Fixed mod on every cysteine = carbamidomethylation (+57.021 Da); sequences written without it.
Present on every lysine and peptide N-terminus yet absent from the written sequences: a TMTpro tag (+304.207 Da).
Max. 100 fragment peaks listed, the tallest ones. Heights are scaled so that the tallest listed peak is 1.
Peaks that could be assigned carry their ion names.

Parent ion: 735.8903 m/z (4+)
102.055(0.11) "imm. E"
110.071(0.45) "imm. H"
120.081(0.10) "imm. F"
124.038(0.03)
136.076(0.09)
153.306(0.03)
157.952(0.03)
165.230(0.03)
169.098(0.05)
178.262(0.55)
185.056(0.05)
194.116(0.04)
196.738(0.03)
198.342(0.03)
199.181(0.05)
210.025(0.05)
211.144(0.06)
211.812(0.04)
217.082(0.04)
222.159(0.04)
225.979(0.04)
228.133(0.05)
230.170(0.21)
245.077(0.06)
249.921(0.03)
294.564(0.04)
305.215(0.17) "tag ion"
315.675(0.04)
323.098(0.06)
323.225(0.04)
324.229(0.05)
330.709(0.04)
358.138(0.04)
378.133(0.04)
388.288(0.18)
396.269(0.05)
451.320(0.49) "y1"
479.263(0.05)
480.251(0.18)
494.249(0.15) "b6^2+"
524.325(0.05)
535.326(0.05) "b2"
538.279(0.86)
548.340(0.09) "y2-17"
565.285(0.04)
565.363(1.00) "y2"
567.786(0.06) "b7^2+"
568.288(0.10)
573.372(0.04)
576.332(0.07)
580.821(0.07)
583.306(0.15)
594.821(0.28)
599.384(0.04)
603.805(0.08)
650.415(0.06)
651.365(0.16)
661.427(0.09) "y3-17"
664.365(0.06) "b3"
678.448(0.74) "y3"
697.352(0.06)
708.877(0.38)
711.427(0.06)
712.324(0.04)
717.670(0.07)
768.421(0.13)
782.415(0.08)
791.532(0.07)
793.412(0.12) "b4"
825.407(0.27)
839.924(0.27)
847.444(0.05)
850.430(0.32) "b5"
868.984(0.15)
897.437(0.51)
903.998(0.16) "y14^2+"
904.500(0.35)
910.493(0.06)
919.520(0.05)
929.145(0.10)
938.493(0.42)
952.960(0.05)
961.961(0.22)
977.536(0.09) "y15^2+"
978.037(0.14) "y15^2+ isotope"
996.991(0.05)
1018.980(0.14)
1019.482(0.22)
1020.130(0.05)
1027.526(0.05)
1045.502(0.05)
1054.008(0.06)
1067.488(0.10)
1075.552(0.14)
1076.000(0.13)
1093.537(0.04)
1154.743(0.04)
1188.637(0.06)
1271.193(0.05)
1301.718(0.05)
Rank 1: MVEEGHFAAEDIASRVESLNK
Certainty: probable, 90%
Modified residues: only the fixed ones; Elemental formula: C115[13C]14H208N30[15N]4O41S; Measured neutral mass: 2939.532 Da
Apparently also in the isolation window: YDNQIHIIDFDDENNIINK/4 at m/z 736.14, with 583.306 b2, 697.352 b3, 791.532 y4, 825.407 b4, 938.493 b5, 1075.552 b6, 1188.637 b7, 1301.718 b8

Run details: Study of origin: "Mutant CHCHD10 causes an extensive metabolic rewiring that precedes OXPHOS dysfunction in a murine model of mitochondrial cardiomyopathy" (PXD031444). Material from Mus musculus was analysed. The sample: material: heart. Digest: trypsin. Acquired on Orbitrap Fusion Lumos with HCD.